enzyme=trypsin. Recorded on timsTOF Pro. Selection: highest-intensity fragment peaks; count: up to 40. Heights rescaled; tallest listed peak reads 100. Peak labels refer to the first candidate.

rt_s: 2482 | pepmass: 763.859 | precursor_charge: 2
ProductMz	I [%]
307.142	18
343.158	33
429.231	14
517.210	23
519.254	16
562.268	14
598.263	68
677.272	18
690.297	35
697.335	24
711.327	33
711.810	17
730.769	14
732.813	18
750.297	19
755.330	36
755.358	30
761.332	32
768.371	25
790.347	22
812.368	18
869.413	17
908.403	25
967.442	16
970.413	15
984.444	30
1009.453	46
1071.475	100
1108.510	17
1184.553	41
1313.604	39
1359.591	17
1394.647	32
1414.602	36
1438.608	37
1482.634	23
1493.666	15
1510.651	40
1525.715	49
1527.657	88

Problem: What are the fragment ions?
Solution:
307.14	y2
598.26	y4
697.34	y5
768.37	y6
869.41	y7
984.44	y8
1071.48	y9
1184.55	y10
1313.60	y11
343.16	b3
1394.65	y12-H2O
812.37	b8-H2O
755.36	precursor-NH3^2+
429.23	VELS internal

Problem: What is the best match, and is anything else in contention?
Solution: NVELSDTAVYQC(cam)K
Confidence in the match: 99%
Competing matches: none close
Apparently also in the isolation window: FGNTVTFAC(cam)NPGSR, charge 2, m/z 764.35; its peaks: b5 519.25, y6 690.30, y7 761.33, y8 908.40, y9 1009.45, y10 1108.51